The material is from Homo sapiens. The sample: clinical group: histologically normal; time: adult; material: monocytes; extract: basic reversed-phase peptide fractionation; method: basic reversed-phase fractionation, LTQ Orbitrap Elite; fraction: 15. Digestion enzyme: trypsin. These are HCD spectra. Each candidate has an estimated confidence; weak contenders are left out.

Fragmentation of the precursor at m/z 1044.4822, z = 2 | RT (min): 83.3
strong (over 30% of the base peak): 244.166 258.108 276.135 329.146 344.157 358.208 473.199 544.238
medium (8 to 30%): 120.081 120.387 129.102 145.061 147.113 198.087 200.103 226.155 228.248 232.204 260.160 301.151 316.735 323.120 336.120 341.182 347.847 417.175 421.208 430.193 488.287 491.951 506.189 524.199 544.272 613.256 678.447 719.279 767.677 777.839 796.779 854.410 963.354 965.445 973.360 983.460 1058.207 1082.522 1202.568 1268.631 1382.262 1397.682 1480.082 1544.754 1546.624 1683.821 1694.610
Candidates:
  [Carbamyl]-TAQEAFESVVEYFGENPK (99%)
Modifications: carbamylation on the N-terminus
Elemental formula: C93H134N22O33
Error: +0.7 ppm
Explained intensity: 60%
Bonds covered: 13 of 17
Protein match: Formin-like protein 1 (FMNL1, O95466)
Location: 962-979
Observed mass: 2086.950 Da
Assigned peaks: 120.081 -> immonium F; 129.102 -> y(1)-H2O; 145.061 -> b(1); 147.113 -> y(1); 198.087 -> b(2)-H2O; 200.103 -> int. AQ; 226.155 -> y(2)-H2O; 244.166 -> y(2); 258.108 -> int. QE; 329.146 -> int. AQE; 341.182 -> y(3)-NH3; 344.157 -> b(3); 358.208 -> y(3); 473.199 -> b(4); 544.238 -> b(5); 544.272 -> y(5); 854.410 -> y(7); 965.445 -> y(8)-H2O; 983.460 -> y(8); 1082.522 -> y(9); 1268.631 -> y(11); 1397.682 -> y(12); 1544.754 -> y(13)